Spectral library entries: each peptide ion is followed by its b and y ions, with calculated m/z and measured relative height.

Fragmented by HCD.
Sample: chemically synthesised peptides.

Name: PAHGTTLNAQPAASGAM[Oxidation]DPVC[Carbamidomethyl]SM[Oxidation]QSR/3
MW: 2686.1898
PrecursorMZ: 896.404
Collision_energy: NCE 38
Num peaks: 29
169.097 88 b2
175.119 29 y1
262.151 23 y2
269.126 5 y4(2+)
283.140 6 b6(2+)
306.156 31 b3
339.682 9 b7(2+)
363.178 11 b4
390.210 17 y3
396.704 52 b8(2+)
432.222 37 b9(2+)
464.225 25 b5
490.718 17 y8(2+)
496.251 16 b10(2+)
544.778 6 b11(2+)
565.273 39 b6
580.296 6 b12(2+)
624.277 36 y5
678.357 48 b7
784.308 44 y6
792.400 67 b8
863.437 68 b9
883.376 18 y7
980.429 100 y8
991.496 97 b10
1032.467 17 b21(2+)
1095.456 19 y9
1159.585 8 b12
1230.623 6 b13

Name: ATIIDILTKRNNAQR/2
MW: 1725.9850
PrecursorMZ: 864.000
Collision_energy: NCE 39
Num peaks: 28
173.092 27 b2
175.119 64 y1
286.176 14 b3
303.178 7 y2
374.215 7 y3
399.260 8 b4
443.752 6 y7(2+)
488.258 10 y4
494.276 5 y8(2+)
514.287 18 b5
550.818 4 y9(2+)
602.300 20 y5
607.360 100 y10(2+)
627.371 4 b6
664.873 6 y11(2+)
712.915 4 b13(2+)
721.415 5 y12(2+)
758.402 2 y6
777.957 4 y13(2+)
828.481 2 y14(2+)
886.497 3 y7
987.544 2 y8
1100.628 4 y9
1213.712 3 y10
1328.739 4 y11
1424.822 13 b13
1441.823 4 y12
1552.881 3 b14

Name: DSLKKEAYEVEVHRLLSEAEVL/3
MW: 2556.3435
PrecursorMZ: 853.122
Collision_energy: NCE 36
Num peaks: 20
132.102 74 y1
203.066 15 b2
231.170 100 y2
316.150 13 b3
572.340 27 b5
582.301 14 b10(2+)
646.822 20 b11(2+)
647.325 13 y6
701.383 55 b6
764.886 24 b13(2+)
772.420 52 b7
842.936 41 b14(2+)
899.478 25 b15(2+)
935.483 22 b8
956.020 42 b16(2+)
999.536 31 b17(2+)
1064.058 51 b18(2+)
1064.526 51 b9
1099.576 60 b19(2+)
1164.098 70 b20(2+)

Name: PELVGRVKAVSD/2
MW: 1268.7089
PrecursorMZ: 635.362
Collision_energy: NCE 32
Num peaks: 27
134.045 4 y1
221.077 38 y2
227.103 100 b2
320.145 6 y3
326.692 1 b6(2+)
340.187 49 b3
391.182 4 y4
439.255 9 b4
440.274 16 b8(2+)
465.772 1 y9(2+)
475.793 52 b9(2+)
519.277 6 y5
522.314 19 y10(2+)
525.327 78 b10(2+)
568.843 23 b11(2+)
586.835 11 y11(2+)
618.346 1 y6
652.378 6 b6
751.446 5 b7
774.447 2 y7
831.468 31 y8
879.541 22 b8
930.537 31 y9
950.578 17 b9
1043.621 43 y10
1049.647 9 b10
1172.663 17 y11

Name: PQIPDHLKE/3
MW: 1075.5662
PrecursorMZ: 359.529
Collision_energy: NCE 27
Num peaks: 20
148.060 36 y1
226.119 89 b2
263.653 33 y4(2+)
276.155 24 y2
321.166 3 y5(2+)
339.203 57 b3
344.674 29 b6(2+)
369.693 86 y6(2+)
389.239 23 y3
401.216 11 b7(2+)
426.235 25 y7(2+)
465.264 6 b8(2+)
490.264 4 y8(2+)
526.298 28 y4
551.282 22 b5
641.325 15 y5
688.341 11 b6
738.378 100 y6
801.425 2 b7
851.462 3 y7

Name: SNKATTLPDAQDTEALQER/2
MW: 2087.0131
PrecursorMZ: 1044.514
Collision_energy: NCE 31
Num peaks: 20
175.119 3 y1
202.082 2 b2
330.177 8 b3
401.214 20 b4
432.220 2 y3
502.262 11 b5
603.310 5 b6
616.341 7 y5
716.394 33 b7
846.432 14 y7
928.473 2 b9
943.976 7 y17(2+)
961.458 6 y8
1089.517 3 y9
1160.554 18 y10
1275.581 3 y11
1372.634 100 y12
1485.718 10 y13
1586.766 6 y14
1687.813 3 y15

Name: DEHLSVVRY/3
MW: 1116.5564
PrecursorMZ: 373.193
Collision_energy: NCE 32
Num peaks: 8
182.081 8 y1
338.182 44 y2
382.136 30 b3
437.251 100 y3
495.220 11 b4
536.319 23 y4
582.252 19 b5
623.351 15 y5

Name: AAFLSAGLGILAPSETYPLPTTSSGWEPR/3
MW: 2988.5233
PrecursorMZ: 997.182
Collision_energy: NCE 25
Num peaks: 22
272.172 11 y2
290.150 4 b3
401.214 4 y3
490.266 3 b5
559.267 53 y10(2+)
561.303 3 b6
618.325 9 b7
664.336 37 y12(2+)
731.409 12 b8
745.867 12 y13(2+)
788.430 17 b9
818.379 5 y7
901.514 20 b10
919.427 4 y8
952.955 41 y17(2+)
988.473 37 y18(2+)
1014.598 21 b11
1045.016 5 y19(2+)
1085.635 34 b12
1117.527 74 y10
1327.664 100 y12
1499.810 4 b16

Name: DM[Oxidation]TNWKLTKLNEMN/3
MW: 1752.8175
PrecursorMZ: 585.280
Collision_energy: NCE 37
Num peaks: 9
133.061 100 y1
263.070 26 b2
264.101 8 y2
364.117 5 b3
478.160 4 b4
664.240 6 b5
748.366 4 y6
962.498 4 y8
1006.466 2 b8

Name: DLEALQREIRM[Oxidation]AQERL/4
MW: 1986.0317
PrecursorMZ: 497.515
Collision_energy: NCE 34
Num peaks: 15
132.102 23 y1
229.118 20 b2
288.203 2 y2
358.161 2 b3
439.907 2 y10(3+)
460.243 3 y7(2+)
482.593 3 y11(3+)
516.785 11 y8(2+)
520.288 8 y12(3+)
543.967 37 y13(3+)
545.304 2 y4
581.306 10 y9(2+)
586.981 100 y14(3+)
616.341 3 y5
624.676 4 y15(3+)

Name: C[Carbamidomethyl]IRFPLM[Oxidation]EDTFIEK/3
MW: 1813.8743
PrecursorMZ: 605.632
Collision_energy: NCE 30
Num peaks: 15
147.113 44 y1
276.155 18 y2
289.149 27 b4(2+)
337.676 60 b5(2+)
389.239 15 y3
394.218 18 b6(2+)
430.223 5 b3
467.736 16 b7(2+)
577.292 100 b4
637.356 33 y5
752.383 22 y6
771.387 39 y12(2+)
787.428 67 b6
881.425 51 y7
1028.460 34 y8

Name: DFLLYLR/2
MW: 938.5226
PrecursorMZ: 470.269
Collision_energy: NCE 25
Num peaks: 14
175.119 6 y1
263.103 70 b2
282.679 1 y4(2+)
288.203 7 y2
339.221 6 y5(2+)
376.187 26 b3
412.755 1 y6(2+)
451.266 61 y3
489.271 3 b4
564.350 100 y4
652.334 1 b5
677.434 98 y5
765.418 1 b6
824.503 1 y6